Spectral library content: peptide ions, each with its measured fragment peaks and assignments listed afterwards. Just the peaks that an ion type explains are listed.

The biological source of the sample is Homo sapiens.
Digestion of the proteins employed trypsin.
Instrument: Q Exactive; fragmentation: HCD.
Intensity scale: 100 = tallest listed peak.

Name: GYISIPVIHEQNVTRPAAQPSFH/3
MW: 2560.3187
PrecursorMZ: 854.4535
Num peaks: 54
110.07 15 Imm-H
120.08 4 Imm-F
136.08 10 Imm-Y
156.08 40 y1
169.13 4 internal-PV-CO
173.13 5 internal-IS-CO
183.11 2 internal-IS-H2O
193.10 22 a2
197.13 8 internal-PV
201.12 8 internal-IS
221.09 21 b2
303.15 8 y2
310.21 3 internal-IPV
334.18 18 b3
390.18 2 y3
393.21 3 a4
403.20 60 b4-H2O
421.21 26 b4
447.27 5 internal-PVIH
487.23 23 y4
506.30 4 a5
516.28 10 b5-H2O
534.29 2 b5
576.32 5 internal-PVIHE
598.26 3 y5-NH3
686.33 2 y6
704.38 2 internal-PVIHEQ
726.87 2 y13++
743.39 2 y20+++
781.09 2 y21+++
782.39 2 y14-H2O++
782.88 2 y14-NH3++
791.39 6 y14++
837.40 2 y8-NH3
851.41 2 y15-NH3++
859.92 17 y15++
916.47 12 y16++
966.00 4 y17++
1005.52 5 y18-H2O++
1006.02 11 y18-NH3++
1010.52 2 y9
1014.53 100 y18++
1038.06 2 b19++
1071.08 6 y19++
1111.56 5 y10
1114.59 13 y20++
1171.13 3 y21++
1203.63 2 b22++
1210.63 2 y11
1324.68 3 y12
1452.73 5 y13
1581.79 5 y14
1718.84 2 y15
1719.84 2 y15 isotope
Certainty: 0.90

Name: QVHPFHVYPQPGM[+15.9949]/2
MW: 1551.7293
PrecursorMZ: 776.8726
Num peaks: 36
101.07 5 a1
102.06 4 y1-CH4SO
104.05 13 Imm-M
110.07 26 Imm-H
120.08 4 Imm-F
136.08 11 Imm-Y
159.08 4 y2-CH4SO
166.05 19 y1
200.14 13 a2
223.08 23 y2
228.13 5 b2
256.13 13 y3-CH4SO
283.14 5 internal-QPG
302.12 4 y3-H2O
320.13 100 y3
347.18 6 b3-H2O
365.19 12 b3
382.19 7 internal-HPF
481.25 4 internal-VHPF
545.24 12 y5
609.31 6 b5
644.32 9 internal-PFHVY
729.36 6 b6-NH3
741.38 5 internal-PFHVYP
827.44 4 b7-H2O
828.42 9 b7-NH3
845.44 7 b7
990.50 7 b8-H2O
991.49 15 b8-NH3
1008.50 11 b8
1009.51 12 b8 isotope
1188.57 5 y10
1215.62 4 b10-H2O
1216.61 17 b10-NH3
1233.64 11 b10
1234.63 14 b10 isotope
Certainty: 0.99

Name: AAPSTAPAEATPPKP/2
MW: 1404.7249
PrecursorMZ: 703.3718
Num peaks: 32
115.09 16 a2
116.07 14 y1
143.08 11 b2
226.16 11 y2-H2O
240.14 6 b3
244.17 4 y2
268.13 23 internal-PST-H2O
286.14 13 internal-PST
323.21 49 y3-H2O
341.22 4 y3
357.18 23 internal-APST
410.21 6 b5-H2O
428.22 7 b5
438.27 76 y4
454.25 10 y9++
470.23 6 internal-PAEAT
481.24 8 b6-H2O
499.25 8 b6
531.29 9 y11-H2O++
539.32 7 y5
610.36 4 y6
623.33 6 y13-H2O++
623.83 4 y13-NH3++
632.33 37 y13++
694.86 8 parent-NH3++
792.43 5 y8-H2O
810.44 5 y8
907.49 100 y9
978.53 27 y10
1079.58 24 y11
1166.61 22 y12
1263.66 8 y13
Certainty: 0.99

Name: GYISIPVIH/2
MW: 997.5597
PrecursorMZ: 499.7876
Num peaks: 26
110.07 13 Imm-H
136.08 41 Imm-Y
156.08 63 y1
169.13 8 internal-PV-CO
173.13 6 internal-IS-CO
183.11 2 internal-IS-H2O
183.15 2 internal-IP-CO
193.10 100 a2
197.13 30 internal-PV
201.12 12 internal-IS
211.15 2 internal-IP
221.09 43 b2
251.15 3 y2-H2O
269.16 41 y2
298.18 5 internal-SIP
310.21 24 internal-IPV
334.18 4 b3
368.23 2 y3
397.24 9 internal-SIPV
403.20 13 b4-H2O
421.21 7 b4
447.27 3 y4-H2O
465.28 78 y4
578.36 10 y5
665.40 30 y6
778.48 10 y7
Certainty: 0.99